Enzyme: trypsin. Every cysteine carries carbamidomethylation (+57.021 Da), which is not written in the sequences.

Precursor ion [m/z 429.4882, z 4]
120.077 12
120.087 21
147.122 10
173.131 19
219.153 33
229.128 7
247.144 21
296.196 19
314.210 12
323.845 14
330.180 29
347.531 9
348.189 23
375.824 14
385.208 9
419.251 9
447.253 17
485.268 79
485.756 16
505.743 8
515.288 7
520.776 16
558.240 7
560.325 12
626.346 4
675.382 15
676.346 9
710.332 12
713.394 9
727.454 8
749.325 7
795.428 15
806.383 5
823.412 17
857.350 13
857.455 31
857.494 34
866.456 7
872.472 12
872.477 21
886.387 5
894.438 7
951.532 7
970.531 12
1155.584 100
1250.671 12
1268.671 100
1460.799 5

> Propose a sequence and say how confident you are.
FVTVIDAPGHRDFIK
Confidence: confident, 99%

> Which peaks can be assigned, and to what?
872.472 → y7
485.268 → y8 2+ +P
323.845 → y8 3+
520.776 → y9 2+ +A
347.531 → y9 3+
1155.584 → y10 +D
1268.671 → y11 +I
247.144 → b2 +FV
348.189 → b3 +T
447.253 → b4 +V
675.382 → b6 +ID
951.532 → y8-H2O
1250.671 → y11-H2O
330.180 → b3-H2O
219.153 → a2
710.332 → int PGHRDF

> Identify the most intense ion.
The peak at m/z 1268.671 is assigned to y11, which represents the last 11 residues (IDAPGHRDFIK), charge 1+.

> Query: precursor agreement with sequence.
Taking 429.4873 as the calculated m/z, the error equals +2.0 ppm.